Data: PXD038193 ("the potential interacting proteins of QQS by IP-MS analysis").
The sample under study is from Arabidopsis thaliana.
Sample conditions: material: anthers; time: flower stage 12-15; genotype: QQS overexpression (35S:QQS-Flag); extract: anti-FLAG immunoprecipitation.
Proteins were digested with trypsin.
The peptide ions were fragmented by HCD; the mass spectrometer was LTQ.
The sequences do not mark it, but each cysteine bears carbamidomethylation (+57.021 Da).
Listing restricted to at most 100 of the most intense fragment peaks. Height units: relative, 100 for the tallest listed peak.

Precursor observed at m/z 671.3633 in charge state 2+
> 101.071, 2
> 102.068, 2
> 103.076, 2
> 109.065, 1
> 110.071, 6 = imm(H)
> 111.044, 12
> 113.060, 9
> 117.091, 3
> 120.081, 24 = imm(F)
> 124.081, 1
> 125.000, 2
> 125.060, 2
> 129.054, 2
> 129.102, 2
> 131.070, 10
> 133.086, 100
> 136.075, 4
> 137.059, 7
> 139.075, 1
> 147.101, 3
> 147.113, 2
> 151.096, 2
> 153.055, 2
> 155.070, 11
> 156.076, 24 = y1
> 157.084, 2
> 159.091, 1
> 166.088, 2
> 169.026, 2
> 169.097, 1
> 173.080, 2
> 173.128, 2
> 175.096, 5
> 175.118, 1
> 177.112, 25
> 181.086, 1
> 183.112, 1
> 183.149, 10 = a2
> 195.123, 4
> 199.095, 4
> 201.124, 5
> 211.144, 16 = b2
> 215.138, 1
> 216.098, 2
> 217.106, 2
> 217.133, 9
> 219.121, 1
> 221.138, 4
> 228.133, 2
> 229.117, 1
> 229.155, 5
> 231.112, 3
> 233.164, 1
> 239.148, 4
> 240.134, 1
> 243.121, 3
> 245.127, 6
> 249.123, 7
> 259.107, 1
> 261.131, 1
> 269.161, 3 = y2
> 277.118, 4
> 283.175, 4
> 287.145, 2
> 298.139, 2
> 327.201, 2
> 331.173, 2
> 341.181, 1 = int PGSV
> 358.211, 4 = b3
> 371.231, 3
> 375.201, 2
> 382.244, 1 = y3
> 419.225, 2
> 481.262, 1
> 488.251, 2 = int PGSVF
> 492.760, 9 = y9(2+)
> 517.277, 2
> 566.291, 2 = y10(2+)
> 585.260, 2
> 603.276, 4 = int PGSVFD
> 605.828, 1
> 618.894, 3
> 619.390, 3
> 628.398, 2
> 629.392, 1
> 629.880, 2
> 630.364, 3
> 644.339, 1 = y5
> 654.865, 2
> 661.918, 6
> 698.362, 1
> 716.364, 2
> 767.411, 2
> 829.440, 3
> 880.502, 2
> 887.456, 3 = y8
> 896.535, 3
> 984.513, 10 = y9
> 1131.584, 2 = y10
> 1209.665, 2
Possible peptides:
1. LPFPGSVFDLIH: 0.99
Modified residues: none; Chemical formula: C66H96N14O16; Calculated mass: 1340.7129 Da; Error: -0.6 ppm; Matched intensity: 25%; Bonds covered: 7 of 11; Observed mass: 1340.712 Da; Cleavage: one end was not made by the enzyme